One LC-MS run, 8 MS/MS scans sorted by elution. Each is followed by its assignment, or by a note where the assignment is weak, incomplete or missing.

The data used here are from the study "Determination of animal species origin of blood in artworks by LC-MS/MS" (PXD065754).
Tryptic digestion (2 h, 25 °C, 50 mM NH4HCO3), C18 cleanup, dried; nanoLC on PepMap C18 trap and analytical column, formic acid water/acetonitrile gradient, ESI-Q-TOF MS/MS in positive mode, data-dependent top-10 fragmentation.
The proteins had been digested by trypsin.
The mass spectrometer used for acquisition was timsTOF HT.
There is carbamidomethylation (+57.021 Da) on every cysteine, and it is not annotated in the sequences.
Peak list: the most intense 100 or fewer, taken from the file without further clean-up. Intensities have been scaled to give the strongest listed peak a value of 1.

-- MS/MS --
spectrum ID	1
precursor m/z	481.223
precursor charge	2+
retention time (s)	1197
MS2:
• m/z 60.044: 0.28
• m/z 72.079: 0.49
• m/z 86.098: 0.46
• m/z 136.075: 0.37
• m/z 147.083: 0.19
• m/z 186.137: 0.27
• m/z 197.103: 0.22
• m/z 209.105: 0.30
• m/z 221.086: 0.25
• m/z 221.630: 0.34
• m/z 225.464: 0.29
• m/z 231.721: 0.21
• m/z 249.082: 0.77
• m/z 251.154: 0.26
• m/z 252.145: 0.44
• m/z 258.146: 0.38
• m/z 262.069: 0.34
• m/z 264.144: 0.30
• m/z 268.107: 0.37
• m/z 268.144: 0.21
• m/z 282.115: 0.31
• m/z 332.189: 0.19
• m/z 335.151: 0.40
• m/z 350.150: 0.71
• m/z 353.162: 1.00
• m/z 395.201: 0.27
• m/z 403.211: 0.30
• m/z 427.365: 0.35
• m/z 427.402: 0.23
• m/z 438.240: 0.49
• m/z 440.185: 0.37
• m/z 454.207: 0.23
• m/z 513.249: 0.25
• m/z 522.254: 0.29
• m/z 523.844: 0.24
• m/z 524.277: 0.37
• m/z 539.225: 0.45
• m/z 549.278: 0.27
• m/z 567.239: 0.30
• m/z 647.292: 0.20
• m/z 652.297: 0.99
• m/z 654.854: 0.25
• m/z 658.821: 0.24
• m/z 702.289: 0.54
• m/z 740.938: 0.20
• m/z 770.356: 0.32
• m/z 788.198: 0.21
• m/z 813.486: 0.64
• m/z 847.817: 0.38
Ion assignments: y6 567.239, b3 +IGS 258.146, b4 +H 395.201, b7 +AGE 652.297, immonium S 60.044, immonium L/I 86.098, immonium Y 136.075
Top candidate: IGSHAGEYGA
Estimated probability: 35%
Next best: something else, 65%

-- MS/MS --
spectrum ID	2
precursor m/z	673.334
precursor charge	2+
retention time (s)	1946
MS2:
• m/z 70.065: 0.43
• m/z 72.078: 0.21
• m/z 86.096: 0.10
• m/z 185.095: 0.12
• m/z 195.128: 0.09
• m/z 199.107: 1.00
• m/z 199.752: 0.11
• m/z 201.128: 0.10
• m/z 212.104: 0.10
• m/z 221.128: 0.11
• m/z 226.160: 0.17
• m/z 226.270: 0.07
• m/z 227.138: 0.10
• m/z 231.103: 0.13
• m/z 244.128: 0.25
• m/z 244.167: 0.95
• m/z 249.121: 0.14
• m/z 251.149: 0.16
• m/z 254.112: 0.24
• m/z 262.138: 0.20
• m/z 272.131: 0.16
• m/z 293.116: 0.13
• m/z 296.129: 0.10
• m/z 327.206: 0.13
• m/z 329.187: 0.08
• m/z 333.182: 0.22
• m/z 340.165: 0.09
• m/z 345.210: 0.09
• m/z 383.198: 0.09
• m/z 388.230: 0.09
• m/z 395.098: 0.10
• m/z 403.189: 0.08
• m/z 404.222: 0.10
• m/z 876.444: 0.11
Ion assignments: y3 +ASR 333.182, y8 876.444, b2 +PT 199.107, b4 +PS 383.198, immonium P 70.065, immonium V 72.078, immonium L/I 86.096
Top candidate: PTPSSEDLSVASR
Estimated probability: 45%
Next best: something else, 55%

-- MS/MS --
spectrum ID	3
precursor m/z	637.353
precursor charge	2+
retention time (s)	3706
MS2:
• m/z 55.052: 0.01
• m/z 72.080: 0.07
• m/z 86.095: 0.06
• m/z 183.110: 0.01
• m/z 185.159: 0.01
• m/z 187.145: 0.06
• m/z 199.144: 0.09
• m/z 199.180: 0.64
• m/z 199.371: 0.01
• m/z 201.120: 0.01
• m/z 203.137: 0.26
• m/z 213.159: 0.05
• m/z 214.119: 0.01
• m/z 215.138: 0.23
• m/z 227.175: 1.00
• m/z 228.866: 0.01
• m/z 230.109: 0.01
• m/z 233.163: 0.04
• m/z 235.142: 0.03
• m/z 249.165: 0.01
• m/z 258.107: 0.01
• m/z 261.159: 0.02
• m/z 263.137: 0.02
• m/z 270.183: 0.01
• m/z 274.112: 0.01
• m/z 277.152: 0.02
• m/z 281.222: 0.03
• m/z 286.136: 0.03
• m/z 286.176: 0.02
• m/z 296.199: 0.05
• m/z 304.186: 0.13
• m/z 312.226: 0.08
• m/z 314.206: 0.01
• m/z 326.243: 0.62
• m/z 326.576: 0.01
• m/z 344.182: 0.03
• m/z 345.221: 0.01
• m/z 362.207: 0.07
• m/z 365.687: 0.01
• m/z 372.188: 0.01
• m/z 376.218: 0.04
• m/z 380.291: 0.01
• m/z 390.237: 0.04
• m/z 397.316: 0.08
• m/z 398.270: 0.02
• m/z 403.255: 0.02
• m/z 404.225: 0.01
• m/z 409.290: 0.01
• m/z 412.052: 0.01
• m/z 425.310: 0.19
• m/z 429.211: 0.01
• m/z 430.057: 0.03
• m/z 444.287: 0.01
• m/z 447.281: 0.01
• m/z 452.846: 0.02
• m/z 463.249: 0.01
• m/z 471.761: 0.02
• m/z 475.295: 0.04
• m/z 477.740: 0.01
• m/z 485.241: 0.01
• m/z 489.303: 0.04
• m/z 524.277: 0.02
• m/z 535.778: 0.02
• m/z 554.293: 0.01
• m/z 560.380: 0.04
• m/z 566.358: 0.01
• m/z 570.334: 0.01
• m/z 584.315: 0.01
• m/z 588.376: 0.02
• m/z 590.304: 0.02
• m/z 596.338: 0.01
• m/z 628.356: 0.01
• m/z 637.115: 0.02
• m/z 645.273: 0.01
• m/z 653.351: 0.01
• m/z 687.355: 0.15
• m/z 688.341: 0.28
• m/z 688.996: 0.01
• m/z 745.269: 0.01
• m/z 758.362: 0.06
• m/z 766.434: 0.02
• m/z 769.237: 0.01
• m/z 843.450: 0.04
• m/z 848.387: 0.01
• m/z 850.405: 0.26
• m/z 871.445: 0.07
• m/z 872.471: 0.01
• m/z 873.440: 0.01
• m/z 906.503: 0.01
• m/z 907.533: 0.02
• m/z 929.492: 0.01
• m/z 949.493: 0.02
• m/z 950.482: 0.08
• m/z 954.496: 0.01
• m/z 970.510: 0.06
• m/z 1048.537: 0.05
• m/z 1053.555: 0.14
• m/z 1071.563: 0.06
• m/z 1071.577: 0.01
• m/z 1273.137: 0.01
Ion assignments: y2 +LA 203.137, y3 +T 304.186, y4 +V 403.255, b2 +FL 261.159, b5 +SHC 645.273, b6 +L 758.362, b7 +L 871.445, b8 +V 970.510, b9 +T 1071.563, y3-H2O 286.176, b9-H2O 1053.555, a2 233.163, a7 843.450, immonium V 72.080, immonium L/I 86.095
Top candidate: FLSHCLLVTLA
Estimated probability: 99%
Elemental formula: C59H96N14O15S
Peptide ends: one end was not made by the enzyme

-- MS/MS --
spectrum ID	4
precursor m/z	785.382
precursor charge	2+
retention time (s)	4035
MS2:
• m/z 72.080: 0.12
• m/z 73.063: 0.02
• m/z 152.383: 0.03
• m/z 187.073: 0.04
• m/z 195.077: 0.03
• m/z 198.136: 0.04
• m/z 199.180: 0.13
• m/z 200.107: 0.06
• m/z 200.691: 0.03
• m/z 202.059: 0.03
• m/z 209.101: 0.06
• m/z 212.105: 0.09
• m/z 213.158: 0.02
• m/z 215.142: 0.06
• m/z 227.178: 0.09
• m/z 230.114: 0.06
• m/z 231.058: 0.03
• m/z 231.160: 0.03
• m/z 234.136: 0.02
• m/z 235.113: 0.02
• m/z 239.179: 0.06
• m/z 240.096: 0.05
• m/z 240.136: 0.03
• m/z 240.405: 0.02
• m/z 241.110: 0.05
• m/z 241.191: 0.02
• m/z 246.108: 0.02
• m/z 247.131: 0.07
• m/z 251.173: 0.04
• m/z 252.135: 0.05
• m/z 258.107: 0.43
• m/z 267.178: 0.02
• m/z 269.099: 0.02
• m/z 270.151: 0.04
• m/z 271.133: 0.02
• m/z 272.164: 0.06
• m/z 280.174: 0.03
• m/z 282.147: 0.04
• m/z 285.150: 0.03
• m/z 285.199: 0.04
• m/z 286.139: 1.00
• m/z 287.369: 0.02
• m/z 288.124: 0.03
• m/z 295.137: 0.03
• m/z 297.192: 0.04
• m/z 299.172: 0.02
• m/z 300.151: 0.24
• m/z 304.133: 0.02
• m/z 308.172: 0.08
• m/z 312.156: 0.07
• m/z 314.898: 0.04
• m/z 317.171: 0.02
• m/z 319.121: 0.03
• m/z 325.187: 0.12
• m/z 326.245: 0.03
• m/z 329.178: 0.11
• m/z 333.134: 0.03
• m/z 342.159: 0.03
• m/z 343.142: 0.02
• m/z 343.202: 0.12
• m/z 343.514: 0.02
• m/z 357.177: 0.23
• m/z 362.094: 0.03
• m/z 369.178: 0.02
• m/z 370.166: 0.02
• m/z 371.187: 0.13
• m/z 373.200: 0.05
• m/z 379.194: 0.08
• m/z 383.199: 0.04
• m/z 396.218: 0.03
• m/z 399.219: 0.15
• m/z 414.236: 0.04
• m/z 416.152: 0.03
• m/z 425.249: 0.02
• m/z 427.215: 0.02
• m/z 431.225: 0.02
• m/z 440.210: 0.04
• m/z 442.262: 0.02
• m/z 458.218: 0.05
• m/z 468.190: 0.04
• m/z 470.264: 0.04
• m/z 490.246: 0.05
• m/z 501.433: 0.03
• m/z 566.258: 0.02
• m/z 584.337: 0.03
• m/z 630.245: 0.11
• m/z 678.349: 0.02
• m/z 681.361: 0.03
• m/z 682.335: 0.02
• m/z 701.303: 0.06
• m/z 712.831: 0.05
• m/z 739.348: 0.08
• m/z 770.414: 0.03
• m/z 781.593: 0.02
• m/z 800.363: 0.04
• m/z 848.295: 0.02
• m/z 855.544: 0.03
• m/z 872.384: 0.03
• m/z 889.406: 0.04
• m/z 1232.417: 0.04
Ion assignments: y2 +DL 247.131, y5 +HMD 630.245, y6 +A 701.303, y7 +V 800.363, b3 +VAD 286.139, b4 +A 357.177, b5 +L 470.264, b8 +TQA 770.414, b7-H2O 681.361, b7-NH3 682.335, ADA internal 258.107, QAV internal 299.172, VAH internal 308.172, LTQ-H2O internal 325.187, LTQ internal 343.202, ALTQ internal 414.236, immonium V 72.080
Top candidate: VADALTQAVAHMDDL
Estimated probability: 99%
Elemental formula: C66H108N18O24S
Peptide ends: one end was not made by the enzyme

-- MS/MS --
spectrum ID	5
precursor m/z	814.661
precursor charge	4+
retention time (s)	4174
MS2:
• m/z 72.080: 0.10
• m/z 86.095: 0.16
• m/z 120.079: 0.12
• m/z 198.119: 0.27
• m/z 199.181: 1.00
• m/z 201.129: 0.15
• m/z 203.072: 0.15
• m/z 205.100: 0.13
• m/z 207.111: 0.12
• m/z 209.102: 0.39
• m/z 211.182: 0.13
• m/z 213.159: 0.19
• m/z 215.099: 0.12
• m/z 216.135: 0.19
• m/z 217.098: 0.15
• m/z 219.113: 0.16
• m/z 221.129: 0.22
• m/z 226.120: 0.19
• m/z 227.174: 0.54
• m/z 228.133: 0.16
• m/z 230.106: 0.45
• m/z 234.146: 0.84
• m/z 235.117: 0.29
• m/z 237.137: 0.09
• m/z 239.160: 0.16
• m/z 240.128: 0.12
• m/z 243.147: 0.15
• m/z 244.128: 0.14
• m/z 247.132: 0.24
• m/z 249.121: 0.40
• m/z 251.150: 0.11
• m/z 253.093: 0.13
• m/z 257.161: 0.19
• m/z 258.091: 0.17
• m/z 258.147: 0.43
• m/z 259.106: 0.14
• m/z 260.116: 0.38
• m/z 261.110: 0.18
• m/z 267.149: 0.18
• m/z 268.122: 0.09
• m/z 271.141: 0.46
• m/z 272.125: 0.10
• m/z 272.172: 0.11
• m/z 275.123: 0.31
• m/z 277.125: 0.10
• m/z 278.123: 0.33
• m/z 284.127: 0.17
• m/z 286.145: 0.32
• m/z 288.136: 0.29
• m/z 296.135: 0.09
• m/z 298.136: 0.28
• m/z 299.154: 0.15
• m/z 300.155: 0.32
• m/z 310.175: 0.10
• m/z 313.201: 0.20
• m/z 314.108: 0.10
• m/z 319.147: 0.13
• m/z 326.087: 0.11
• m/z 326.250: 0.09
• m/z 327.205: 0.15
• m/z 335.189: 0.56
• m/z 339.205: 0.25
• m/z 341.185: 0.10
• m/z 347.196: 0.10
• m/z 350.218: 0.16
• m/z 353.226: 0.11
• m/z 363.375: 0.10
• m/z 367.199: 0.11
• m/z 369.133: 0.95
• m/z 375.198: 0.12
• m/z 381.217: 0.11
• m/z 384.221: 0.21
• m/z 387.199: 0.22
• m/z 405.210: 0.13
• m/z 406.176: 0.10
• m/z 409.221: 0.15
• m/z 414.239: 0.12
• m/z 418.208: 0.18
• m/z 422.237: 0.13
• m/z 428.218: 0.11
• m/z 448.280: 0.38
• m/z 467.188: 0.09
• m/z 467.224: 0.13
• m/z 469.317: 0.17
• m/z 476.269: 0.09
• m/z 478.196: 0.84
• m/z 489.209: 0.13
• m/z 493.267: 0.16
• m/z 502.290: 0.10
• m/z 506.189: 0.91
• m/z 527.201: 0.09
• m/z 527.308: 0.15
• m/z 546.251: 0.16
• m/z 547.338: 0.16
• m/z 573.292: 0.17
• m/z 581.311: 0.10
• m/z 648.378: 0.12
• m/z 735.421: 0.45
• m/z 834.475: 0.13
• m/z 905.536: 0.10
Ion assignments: y2 +SK 234.146, y3 +T 335.189, y4 +L 448.280, y5 +V 547.338, y6 +T 648.378, y7 +S 735.421, y8 +V 834.475, y9 +A 905.536, b3 +ACH 369.133, b4 +H 506.189, y2-H2O 216.135, a4 478.196, HAS-H2O internal 278.123, HAS internal 296.135, PAE internal 298.136, FSAV internal 405.210, PAEFT internal 546.251, immonium V 72.080, immonium L/I 86.095, immonium F 120.079
Top candidate: ACHHPAEFTPAVHASLDKFFSAVSTVLTSK
Estimated probability: 90%
Elemental formula: C147H223N39O43S
Peptide ends: one end was not made by the enzyme

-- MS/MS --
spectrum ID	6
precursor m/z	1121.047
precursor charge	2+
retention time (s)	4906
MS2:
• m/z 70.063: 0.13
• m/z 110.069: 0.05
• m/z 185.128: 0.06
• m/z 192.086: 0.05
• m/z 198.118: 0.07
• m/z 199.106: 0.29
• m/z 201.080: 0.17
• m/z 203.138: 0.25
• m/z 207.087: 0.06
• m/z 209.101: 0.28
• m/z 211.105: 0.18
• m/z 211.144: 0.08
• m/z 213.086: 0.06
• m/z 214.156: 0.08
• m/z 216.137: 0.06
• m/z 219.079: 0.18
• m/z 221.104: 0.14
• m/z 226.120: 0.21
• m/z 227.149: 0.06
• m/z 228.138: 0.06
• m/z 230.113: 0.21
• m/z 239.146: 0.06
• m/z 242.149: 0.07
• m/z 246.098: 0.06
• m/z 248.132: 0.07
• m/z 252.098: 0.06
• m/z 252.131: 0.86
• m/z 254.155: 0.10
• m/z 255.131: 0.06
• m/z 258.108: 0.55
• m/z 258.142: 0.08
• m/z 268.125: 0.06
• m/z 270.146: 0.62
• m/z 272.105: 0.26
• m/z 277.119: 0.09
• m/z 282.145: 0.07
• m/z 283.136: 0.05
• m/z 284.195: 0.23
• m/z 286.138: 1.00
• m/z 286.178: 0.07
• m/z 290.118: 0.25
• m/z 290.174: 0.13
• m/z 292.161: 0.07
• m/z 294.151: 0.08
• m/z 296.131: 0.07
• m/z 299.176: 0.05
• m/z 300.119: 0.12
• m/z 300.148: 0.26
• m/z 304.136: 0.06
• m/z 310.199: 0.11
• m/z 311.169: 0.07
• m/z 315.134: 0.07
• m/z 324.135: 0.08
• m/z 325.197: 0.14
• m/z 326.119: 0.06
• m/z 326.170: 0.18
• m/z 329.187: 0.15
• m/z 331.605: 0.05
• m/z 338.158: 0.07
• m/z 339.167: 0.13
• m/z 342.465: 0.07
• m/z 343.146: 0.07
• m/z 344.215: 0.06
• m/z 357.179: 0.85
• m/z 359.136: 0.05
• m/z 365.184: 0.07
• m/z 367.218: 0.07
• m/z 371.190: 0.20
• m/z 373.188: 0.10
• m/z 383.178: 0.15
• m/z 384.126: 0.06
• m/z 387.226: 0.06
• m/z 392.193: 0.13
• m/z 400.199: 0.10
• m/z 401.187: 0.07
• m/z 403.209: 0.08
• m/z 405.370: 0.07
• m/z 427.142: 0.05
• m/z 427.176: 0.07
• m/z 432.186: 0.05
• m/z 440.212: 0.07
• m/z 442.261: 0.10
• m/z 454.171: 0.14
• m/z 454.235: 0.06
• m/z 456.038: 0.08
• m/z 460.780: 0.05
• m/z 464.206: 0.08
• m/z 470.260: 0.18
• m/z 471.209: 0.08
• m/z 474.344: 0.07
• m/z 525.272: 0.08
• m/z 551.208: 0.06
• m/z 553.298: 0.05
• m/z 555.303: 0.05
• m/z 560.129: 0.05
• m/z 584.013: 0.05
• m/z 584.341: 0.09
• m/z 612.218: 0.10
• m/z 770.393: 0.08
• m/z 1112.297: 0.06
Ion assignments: y2 +AL 203.138, y3 +S 290.174, b3 +VAD 286.138, b4 +A 357.179, b5 +L 470.260, b8 +TQA 770.393, y2-H2O 185.128, y4-H2O 403.209, b3-H2O 268.125, b4-H2O 339.167, b6-H2O 553.298, a3 258.142, a5 442.261, AVA internal 242.149, PTA-H2O internal 252.131, ADA internal 258.108, PTA internal 270.146, AMS-H2O internal 272.105, AMS internal 290.118, DLP internal 326.170, ADAL internal 371.190, PTAM internal 401.187, immonium P 70.063, immonium H 110.069
Top candidate: VADALTQAVAHMDDLPTAMSAL
Estimated probability: 60%
Next best: something else, 40%

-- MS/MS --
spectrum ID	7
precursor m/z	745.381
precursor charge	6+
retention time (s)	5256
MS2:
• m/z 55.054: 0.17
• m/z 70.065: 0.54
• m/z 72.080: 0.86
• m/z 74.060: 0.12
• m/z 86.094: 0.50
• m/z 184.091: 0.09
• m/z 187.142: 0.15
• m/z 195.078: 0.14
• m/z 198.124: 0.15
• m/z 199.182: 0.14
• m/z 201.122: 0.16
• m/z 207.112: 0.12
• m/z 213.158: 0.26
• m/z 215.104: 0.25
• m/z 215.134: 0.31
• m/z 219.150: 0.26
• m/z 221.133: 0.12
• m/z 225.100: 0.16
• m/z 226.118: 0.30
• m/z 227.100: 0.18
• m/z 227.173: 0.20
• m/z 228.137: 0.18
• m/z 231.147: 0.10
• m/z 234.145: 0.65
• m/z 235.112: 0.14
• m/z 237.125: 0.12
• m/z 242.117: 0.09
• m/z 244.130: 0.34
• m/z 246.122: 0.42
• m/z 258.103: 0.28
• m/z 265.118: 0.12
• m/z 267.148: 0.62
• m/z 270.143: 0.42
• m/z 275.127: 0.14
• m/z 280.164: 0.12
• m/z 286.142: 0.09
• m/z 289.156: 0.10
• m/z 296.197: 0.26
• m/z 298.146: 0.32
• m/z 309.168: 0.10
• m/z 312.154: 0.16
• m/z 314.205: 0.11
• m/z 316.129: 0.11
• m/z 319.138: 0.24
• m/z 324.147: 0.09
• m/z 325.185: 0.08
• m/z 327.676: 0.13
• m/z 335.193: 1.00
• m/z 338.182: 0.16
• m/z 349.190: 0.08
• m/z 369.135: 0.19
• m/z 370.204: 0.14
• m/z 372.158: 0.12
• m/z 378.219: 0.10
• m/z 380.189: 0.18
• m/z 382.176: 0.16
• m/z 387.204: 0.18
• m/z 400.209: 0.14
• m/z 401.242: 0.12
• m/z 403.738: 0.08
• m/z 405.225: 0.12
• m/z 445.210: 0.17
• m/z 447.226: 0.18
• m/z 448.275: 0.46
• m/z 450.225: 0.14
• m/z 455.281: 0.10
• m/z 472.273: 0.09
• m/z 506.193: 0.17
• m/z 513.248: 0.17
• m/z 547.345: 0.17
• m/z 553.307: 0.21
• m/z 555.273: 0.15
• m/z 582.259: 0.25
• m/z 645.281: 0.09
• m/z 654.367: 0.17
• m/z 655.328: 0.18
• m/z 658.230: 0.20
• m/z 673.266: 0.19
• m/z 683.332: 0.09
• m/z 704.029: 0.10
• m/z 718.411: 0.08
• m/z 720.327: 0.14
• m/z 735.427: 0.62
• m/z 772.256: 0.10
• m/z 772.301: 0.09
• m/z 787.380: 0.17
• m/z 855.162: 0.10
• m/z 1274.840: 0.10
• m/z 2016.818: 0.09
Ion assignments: y1++ +K 74.060, y2 +S 234.145, y3 +T 335.193, y4 +L 448.275, y5 +V 547.345, y7 +ST 735.427, y13+++ 472.273, b2 +[+27.9949]-FL 289.156, b4 +SH 513.248, b5 +C 673.266, b7++ +LL 450.225, b20+++ 787.380, y7-NH3 718.411, a5 645.281, TPA internal 270.143, LVT-H2O internal 296.197, LVT internal 314.205, LSH internal 338.182, ACH internal 369.135, FFS internal 382.176, CLL internal 387.204, STVL internal 401.242, PAVH internal 405.225, PAEF internal 445.210, ACHH internal 506.193, immonium P 70.065, immonium V 72.080, immonium L/I 86.094
Top candidate: [+27.9949]-FLSHCLLVTLACHHPAEFTPAVHASLDKFFSAVSTVLTSK
Estimated probability: 40%
Next best: something else, 60%

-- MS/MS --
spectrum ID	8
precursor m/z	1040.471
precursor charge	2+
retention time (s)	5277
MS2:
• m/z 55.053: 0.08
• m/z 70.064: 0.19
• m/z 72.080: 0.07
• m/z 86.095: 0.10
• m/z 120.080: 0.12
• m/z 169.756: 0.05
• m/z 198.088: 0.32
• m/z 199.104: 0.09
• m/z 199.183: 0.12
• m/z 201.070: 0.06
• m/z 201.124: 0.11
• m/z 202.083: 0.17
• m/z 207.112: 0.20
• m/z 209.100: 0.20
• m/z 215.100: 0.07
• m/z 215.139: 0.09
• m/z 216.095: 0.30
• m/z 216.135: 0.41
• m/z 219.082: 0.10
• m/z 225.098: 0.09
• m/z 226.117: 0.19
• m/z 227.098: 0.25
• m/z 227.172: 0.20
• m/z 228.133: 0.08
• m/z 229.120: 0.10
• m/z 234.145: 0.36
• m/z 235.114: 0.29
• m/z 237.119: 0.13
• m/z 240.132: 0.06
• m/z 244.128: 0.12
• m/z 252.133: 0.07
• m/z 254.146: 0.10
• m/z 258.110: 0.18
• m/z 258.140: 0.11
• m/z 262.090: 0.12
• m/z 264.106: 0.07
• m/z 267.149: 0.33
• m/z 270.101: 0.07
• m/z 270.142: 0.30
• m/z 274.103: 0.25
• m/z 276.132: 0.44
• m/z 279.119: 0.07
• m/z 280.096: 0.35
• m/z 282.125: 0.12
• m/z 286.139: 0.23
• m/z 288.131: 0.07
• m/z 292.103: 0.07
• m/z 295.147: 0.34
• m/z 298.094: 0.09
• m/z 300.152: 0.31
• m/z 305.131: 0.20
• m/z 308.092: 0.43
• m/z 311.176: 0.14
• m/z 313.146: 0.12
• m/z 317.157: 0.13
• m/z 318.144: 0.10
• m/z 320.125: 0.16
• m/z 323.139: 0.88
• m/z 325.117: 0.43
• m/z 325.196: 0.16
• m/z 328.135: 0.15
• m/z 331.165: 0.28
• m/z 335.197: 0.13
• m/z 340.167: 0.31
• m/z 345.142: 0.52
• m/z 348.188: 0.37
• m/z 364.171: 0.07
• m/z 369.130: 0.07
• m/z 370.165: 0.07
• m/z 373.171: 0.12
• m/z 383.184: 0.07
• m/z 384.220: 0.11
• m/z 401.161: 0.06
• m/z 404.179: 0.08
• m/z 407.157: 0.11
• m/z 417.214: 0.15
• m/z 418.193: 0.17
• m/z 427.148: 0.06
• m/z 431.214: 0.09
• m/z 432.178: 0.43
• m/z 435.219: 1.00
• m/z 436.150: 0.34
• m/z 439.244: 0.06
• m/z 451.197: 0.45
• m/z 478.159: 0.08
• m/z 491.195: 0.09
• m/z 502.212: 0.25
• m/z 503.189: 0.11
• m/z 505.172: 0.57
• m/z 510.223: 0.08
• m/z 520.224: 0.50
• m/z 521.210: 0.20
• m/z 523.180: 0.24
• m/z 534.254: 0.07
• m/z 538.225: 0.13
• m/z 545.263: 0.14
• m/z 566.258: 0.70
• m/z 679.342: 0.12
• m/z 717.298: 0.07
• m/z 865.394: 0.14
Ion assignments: y2 +SK 234.145, y3 +N 348.188, y4 +S 435.219, y5 +M 566.258, y6 +I 679.342, b2 +[+27.9949]-FF 323.139, b3 +Q 451.197, b4 +S 538.225, y2-H2O 216.135, y3-NH3 331.165, y4-H2O 417.214, y4-NH3 418.193, b2-H2O 305.131, b4-H2O 520.224, a2 295.147, ADA internal 258.110, SAD internal 274.103, GDL internal 286.139, FGD internal 320.125, SADA internal 345.142, GDLS internal 373.171, SFGD internal 407.157, immonium L/I 86.095, immonium F 120.080
Top candidate: [+27.9949]-FFQSFGDLSSADAIMSNSK
Estimated probability: 90%
Elemental formula: C91H134N22O32S
Protein: Globin A1 (GLNA1, M3WVZ4)